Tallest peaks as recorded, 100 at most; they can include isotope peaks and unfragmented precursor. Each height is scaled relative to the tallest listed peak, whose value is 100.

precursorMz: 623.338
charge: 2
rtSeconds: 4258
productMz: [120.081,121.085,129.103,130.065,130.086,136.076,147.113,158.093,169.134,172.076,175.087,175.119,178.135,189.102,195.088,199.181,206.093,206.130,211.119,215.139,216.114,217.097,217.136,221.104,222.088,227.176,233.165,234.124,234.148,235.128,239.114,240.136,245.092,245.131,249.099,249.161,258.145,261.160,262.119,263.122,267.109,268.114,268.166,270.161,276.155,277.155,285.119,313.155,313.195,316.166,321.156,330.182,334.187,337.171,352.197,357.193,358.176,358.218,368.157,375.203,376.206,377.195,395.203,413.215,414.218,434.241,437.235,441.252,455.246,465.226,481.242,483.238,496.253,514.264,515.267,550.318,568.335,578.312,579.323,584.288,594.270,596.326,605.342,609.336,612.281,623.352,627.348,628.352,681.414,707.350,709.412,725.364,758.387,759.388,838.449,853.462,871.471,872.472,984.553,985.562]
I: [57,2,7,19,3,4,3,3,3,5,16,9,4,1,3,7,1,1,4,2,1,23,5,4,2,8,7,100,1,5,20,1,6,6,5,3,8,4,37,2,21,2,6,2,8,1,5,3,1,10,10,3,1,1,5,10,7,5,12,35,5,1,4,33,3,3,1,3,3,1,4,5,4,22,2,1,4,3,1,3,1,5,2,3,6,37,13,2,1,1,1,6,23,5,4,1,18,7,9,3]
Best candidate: NFLLMLTHEK, 99%
Modifications: none
Molecular formula: C57H92N14O15S
Calculated monoisotopic mass: 1244.6587 Da
Explained intensity: 71%
Bonds covered: 8 of 9
Protein match: Lipoprotein (TDE_0186, Q73RA5)
Residues: 204-213
Organism: Treponema denticola
Observed mass: 1244.661 Da
Order not fixed by the main ion series: N1-F2
Assigned peaks:
- y1 +K, 147.113
- y2 +E, 276.155
- y3 +H, 413.215
- y4 +T, 514.264
- y5 +L, 627.348
- y6 +M, 758.387
- y7 +L, 871.471
- y8 +L, 984.553
- b2 +NF, 262.119
- b3 +L, 375.203
- y1-H2O, 129.103
- y1-NH3, 130.086
- y2-H2O, 258.145
- y3-H2O, 395.203
- y4-H2O, 496.253
- y5-H2O, 609.336
- y7-H2O, 853.462
- b2-NH3, 245.092
- b3-H2O, 357.193
- b3-NH3, 358.176
- a2, 234.124
- int. LL-CO, 199.181
- int. TH-CO, 211.119
- int. LT, 215.139
- int. LM-CO, 217.136
- int. TH-H2O, 221.104
- int. LL, 227.176
- int. FL-CO, 233.165
- int. TH, 239.114
- int. LM, 245.131
- int. HE-H2O, 249.099
- int. FL, 261.160
- int. HE, 267.109
- int. LTH-H2O, 334.187
- int. LTH, 352.197
- int. LLM, 358.218
- int. THE, 368.157
- int. LTHE, 481.242
- int. MLTH, 483.238
- Imm-F, 120.081
- Imm-F isotope, 121.085
- a2 isotope, 235.128
- b2 isotope, 263.122
- int. HE isotope, 268.114
- y2 isotope, 277.155
- b3 isotope, 376.206
- y3 isotope, 414.218
- y4 isotope, 515.267
- y5 isotope, 628.352
- y6 isotope, 759.388
- y7 isotope, 872.472
- y8 isotope, 985.562

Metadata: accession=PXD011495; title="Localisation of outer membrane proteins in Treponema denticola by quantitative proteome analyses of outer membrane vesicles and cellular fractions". The sample analysed here came from Treponema denticola ATCC 35405. Label-free proteomics of Treponema denticola outer membrane vesicles and cellular fractions to localise outer membrane proteins and lipoproteins. Whole cell samples are compared with other fractions across replicates. Conditions of this sample: strain: ATCC 35405. Digestion was done with trypsin. Measured on Q Exactive (HCD).